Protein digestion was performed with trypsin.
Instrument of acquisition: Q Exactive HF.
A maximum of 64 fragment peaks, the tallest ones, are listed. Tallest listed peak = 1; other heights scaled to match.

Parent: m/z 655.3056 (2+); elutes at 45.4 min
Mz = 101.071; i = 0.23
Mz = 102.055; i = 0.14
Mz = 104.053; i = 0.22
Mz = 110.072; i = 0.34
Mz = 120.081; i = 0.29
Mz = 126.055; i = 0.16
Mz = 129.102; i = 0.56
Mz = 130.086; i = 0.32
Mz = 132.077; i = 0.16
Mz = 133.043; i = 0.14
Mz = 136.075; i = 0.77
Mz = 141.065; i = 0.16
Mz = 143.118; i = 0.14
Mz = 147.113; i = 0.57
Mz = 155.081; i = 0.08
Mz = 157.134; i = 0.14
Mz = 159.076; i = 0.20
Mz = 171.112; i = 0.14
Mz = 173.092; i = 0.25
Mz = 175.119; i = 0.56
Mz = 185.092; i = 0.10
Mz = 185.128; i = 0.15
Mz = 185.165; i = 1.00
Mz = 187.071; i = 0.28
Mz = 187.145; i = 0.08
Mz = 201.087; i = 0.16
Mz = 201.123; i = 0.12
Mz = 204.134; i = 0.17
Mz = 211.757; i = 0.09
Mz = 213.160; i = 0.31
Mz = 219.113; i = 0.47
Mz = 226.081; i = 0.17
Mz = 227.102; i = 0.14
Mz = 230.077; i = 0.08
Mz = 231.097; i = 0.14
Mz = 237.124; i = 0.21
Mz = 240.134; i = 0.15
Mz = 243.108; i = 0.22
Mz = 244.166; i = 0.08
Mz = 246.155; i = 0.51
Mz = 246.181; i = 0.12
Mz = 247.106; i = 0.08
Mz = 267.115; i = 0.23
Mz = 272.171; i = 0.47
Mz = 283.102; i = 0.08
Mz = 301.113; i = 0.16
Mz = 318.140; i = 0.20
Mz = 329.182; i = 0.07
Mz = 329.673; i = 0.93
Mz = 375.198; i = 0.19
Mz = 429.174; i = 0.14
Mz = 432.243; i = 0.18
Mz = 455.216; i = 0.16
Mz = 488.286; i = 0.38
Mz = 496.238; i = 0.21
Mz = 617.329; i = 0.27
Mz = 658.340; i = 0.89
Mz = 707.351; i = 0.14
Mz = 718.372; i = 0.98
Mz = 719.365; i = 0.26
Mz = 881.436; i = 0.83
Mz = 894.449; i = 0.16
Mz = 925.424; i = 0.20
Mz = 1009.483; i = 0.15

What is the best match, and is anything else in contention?
ADNQYTELEAR (prob. 99%)

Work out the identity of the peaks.
y6 (718.372), y7 (881.436), Y immonium (136.075), y1 (175.119), y2 (246.155), y4 (488.286), b2 (187.071), y5 (617.329), Q immonium (101.071), y8-18^2 (496.238), a2 (159.076), y3 (375.198), b3 (301.113), y8 (1009.483), b4 (429.174), E immonium (102.055), b3-18 (283.102)

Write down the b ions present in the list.
b2, b3 and b4.

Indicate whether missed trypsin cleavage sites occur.
Zero.